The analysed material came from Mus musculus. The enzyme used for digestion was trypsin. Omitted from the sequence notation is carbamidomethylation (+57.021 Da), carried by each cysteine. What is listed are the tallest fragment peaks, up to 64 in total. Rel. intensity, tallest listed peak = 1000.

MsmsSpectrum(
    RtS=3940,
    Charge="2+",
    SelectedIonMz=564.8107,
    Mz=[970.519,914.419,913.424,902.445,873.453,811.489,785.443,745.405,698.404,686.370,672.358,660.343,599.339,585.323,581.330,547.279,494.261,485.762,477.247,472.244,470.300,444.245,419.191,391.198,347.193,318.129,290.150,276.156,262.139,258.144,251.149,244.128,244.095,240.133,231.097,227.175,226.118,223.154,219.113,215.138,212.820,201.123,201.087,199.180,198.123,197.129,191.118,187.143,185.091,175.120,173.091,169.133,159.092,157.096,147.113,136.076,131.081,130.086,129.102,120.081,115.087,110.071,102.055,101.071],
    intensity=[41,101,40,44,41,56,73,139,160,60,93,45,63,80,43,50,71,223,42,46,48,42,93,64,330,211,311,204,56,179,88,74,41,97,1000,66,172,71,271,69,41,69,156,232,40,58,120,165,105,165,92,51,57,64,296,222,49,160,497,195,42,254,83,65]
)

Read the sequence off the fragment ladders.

The precursor sits at m/z 564.8107 with charge 2+, so the neutral mass is 1127.607 Da.

In the y series, reading runs from the C-terminus and begins at water plus a proton (19.018):
y2 231.097: +212.079 = a gap that fits D + P (order open)
y3 318.129: +87.032 = S
y ion 902.445: +584.316 = residues not identified by this step
Taking the last y ion from MH+ leaves 226.17 = perhaps L/I + L/I

Take a proton (1.007) as the start and read the b series from the N-terminus:
b2 227.175: +226.168 = perhaps L/I + L/I
b4 470.300: +243.125 = a gap that fits D + K, or R + S (order open)
b5 599.339: +129.039 = E
b6 698.404: +99.065 = V
b7 811.489: +113.085 = L/I
Whole peptide (MH+, less water) minus the last b ion: 299.11 = residues not identified by this step

Combined: <gap 226.168><gap 243.125>EVLS<gap 212.079>. These steps give only the mass of each gap. Each L may be isoleucine.

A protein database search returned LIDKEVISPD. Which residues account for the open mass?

226.168: LI, 226.168 by calculation
243.125: DK, 243.122 by calculation
212.079: PD, 212.080 by calculation
The whole peptide comes to 1127.607 Da, against 1127.607 measured.

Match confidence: high, 99%
Fragment ions:
231.097	y2
199.180	a2
318.129	y3
698.404	b6
102.055	immonium E
227.175	b2
599.339	b5
811.489	b7
470.300	b4
902.445	y8
581.330	b5-H2O